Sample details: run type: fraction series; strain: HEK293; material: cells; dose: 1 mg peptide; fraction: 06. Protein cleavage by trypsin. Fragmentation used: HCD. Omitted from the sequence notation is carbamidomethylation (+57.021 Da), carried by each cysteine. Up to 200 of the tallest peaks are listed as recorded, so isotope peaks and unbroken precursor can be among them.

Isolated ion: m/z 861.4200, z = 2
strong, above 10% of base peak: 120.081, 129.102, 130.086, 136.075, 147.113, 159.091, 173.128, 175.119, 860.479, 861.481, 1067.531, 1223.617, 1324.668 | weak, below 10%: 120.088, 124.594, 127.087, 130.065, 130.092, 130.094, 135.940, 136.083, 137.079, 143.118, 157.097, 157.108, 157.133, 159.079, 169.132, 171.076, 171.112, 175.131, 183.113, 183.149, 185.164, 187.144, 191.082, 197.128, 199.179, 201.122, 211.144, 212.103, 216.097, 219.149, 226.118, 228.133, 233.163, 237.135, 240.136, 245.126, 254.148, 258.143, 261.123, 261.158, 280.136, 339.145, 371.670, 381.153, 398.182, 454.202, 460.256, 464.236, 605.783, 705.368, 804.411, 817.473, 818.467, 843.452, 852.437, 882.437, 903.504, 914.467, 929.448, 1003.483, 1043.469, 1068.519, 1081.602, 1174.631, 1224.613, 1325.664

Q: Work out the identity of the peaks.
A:
* 147.113 = y1 +K
* 464.236 = y4 +TSQ(deam)
* 705.368 = y6 +LQ
* 852.437 = y7 +F
* 1067.531 = y9 +SQ
* 1223.617 = y11 +GV
* 1324.668 = y12 +T
* 804.411 = y14²⁺ +PW
* 212.103 = b2 +NP
* 398.182 = b3 +W
* 129.102 = y1-H2O
* 130.086 = y1-NH3
* 258.143 = y2-H2O
* 381.153 = b3-NH3
* 120.081 = immonium F
* 159.091 = immonium W
* 1224.613 = y11 M+1
* 1325.664 = y12 M+1

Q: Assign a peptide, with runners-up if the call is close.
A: NPWTGVSQFLQTSQ(deam)K
Certainty: high

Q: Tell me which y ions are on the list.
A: y1, y4, y6, y7, y9, y11, y12 and y14.

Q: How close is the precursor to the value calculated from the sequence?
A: Theoretical m/z 861.4283; mass error -9.6 ppm.

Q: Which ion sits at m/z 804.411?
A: You are looking at y14²⁺ at m/z 804.411, which corresponds to the last 14 residues (PWTGVSQFLQTSQK), charge 2+.